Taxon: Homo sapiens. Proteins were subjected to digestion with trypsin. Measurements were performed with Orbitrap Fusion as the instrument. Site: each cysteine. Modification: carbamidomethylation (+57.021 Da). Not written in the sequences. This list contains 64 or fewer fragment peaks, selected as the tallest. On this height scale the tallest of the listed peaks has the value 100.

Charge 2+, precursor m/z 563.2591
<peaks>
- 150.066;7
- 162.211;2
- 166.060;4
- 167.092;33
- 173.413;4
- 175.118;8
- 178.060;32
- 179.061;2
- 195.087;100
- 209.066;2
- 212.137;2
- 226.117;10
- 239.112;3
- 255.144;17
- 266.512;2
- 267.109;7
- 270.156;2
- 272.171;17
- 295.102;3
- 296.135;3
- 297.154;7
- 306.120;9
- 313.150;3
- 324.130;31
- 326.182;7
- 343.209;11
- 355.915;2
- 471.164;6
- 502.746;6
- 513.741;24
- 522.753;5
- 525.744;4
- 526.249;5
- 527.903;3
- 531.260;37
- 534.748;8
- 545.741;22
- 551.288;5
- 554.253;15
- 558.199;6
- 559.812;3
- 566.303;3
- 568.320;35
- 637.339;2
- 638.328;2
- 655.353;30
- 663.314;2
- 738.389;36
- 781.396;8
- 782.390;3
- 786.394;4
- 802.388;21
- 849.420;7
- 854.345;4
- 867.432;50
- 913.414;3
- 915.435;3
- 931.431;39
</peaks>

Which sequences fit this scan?
GHEM[Oxidation]SPQAPR (confidence 0.99)

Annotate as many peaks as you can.
167.092 -> a2, 175.118 -> y1, 195.087 -> b2, 226.117 -> internal-PQ, 239.112 -> internal-HE-CO, 255.144 -> y2-NH3, 267.109 -> internal-HE, 272.171 -> y2, 296.135 -> a3, 297.154 -> internal-PQA, 306.120 -> b3-H2O, 313.150 -> internal-SPQ, 324.130 -> b3, 326.182 -> y3-NH3, 343.209 -> y3, 471.164 -> b4, 502.746 -> y9-CH4SO++, 525.744 -> y9-H2O++, 526.249 -> y9-H2O++ 13C, 531.260 -> parent-CH4SO++, 534.748 -> y9++, 551.288 -> y5-NH3, 554.253 -> parent-H2O++, 558.199 -> b5, 568.320 -> y5, 637.339 -> y6-H2O, 638.328 -> y6-NH3, 655.353 -> y6, 738.389 -> y7-CH4SO, 802.388 -> y7, 854.345 -> b8, 867.432 -> y8-CH4SO, 913.414 -> y8-H2O, 931.431 -> y8

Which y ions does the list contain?
y1, y2, y3, y5, y6, y7, y8 and y9.

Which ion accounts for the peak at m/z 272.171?
For m/z 272.171, the assignment is y2: the last 2 residues (PR), charge 1+.

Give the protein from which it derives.
Mesothelin (MSLN, Q13421), residues 404 to 413.